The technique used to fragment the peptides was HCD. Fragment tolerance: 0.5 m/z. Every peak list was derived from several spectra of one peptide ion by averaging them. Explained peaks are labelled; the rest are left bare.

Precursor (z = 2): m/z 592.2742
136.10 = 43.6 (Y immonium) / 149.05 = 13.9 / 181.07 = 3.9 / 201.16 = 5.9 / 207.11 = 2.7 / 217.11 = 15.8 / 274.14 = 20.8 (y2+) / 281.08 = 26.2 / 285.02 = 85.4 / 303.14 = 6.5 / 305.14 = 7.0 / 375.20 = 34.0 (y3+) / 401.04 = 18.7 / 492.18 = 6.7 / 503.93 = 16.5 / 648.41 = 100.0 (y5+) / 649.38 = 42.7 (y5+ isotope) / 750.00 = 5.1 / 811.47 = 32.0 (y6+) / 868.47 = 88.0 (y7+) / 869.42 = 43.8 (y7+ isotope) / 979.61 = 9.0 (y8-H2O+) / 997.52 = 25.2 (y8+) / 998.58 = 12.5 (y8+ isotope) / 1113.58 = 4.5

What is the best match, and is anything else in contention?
{"ADEGYC(cam)LTVR": "high"}

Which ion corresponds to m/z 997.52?
m/z 997.52 corresponds to y8+, i.e. the last 8 residues (EGYCLTVR), charge 1+.

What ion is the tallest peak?
The peak at m/z 648.41 is y5+: the last 5 residues (CLTVR), charge 1+.